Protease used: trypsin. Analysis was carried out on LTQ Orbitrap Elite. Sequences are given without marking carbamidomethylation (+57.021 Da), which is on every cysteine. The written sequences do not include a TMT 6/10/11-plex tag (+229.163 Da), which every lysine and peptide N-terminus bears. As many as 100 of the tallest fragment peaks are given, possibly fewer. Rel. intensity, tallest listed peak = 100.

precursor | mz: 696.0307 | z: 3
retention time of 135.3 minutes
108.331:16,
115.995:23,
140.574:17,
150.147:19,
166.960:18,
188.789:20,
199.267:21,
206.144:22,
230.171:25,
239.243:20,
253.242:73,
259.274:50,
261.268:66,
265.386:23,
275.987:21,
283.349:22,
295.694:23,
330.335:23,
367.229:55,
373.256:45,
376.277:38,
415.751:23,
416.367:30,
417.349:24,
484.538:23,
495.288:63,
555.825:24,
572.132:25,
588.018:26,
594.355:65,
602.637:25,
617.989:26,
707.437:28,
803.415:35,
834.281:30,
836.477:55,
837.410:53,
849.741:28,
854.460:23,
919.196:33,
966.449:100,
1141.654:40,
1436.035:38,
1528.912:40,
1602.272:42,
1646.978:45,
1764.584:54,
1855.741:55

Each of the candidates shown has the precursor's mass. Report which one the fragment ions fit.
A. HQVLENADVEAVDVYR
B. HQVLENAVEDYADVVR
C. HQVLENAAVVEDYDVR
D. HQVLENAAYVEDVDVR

B, namely HQVLENAVEDYADVVR.

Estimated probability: 0.99
Ion assignments:
- 966.449: y8
- 594.355: b3
- 495.288: b2
- 367.229: b1
- 836.477: b5
- 837.410: y7
- 373.256: y3
- 707.437: b4
- 230.171: whole tag